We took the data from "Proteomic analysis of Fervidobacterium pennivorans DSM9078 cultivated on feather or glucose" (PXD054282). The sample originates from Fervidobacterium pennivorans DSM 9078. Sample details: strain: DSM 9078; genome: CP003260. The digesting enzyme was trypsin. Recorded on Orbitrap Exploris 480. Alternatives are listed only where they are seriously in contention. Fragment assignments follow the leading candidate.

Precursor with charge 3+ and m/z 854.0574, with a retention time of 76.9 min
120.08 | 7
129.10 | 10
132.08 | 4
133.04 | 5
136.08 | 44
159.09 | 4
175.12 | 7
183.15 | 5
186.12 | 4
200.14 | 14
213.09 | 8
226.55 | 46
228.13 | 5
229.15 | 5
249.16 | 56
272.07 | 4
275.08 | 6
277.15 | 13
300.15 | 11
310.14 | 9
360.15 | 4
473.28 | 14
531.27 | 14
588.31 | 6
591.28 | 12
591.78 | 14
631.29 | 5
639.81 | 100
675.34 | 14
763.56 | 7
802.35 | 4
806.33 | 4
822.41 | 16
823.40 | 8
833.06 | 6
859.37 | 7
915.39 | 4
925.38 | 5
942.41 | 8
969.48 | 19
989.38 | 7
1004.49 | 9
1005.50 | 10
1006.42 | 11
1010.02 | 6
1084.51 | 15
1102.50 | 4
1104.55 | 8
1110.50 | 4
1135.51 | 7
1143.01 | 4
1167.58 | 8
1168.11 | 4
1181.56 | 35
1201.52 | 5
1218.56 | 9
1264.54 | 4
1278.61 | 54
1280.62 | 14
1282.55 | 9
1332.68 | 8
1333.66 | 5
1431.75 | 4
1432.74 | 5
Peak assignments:
175.12,y1
473.28,y4
588.31,y5
675.34,y6
822.41,y7
969.48,y8
1181.56,y10
591.28,y10++
1278.61,y11
639.81,y11++
277.15,b2
1135.51,b11
1282.55,b12
1218.56,b12-CH4SO
1264.54,b12-H2O
249.16,a2
186.12,internal-GK
200.14,internal-IN-CO
213.09,internal-PD
228.13,internal-IN
310.14,internal-PPD
360.15,internal-PDF
120.08,imm. F
136.08,imm. Y
159.09,imm. W
591.78,y10++ 13C
Best candidate: YIGSGKWDGNGM(+15.99)PPDFFSDINAR 99%
Mods: oxidation on M12 | Chemical formula: C114H162N30O36S | Precursor error: +0.6 ppm | Cleavages seen: 10 of 22 | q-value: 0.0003 | Protein's organism: Fervidobacterium pennivorans | Stretches of unproven order: Y1-I2, G3-G11, P14-D15, I20-A22